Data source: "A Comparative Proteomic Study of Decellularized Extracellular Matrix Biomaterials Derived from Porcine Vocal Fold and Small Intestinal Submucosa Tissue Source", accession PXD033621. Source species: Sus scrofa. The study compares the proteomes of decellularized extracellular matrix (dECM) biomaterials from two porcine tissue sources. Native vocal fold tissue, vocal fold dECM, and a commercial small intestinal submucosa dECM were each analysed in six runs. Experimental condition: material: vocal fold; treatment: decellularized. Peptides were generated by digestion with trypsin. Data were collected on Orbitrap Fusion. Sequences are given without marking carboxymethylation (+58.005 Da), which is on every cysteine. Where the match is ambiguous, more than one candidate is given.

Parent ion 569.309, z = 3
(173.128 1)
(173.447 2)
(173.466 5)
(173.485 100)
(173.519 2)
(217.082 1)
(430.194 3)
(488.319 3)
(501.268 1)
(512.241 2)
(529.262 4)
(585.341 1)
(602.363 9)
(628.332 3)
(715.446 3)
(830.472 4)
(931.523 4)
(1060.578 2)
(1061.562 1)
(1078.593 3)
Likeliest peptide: VSENVVFTDINSILR (99%)
Modified residues: none
Chemical formula: C75H124N20O25
Calculated monoisotopic mass: 1704.9046 Da
Intensity explained: 28%
Bonds covered: 8 of 14
Ions assigned: 602.363 y(5), 931.523 y(8), 529.262 b(5), 830.472 y(7), 1078.593 y(9), 488.319 y(4), 430.194 b(4), 715.446 y(6), 628.332 b(6), 1060.578 y(9)-H2O, 512.241 b(5)-NH3, 1061.562 y(9)-NH3, 585.341 y(5)-NH3, 501.268 a(5)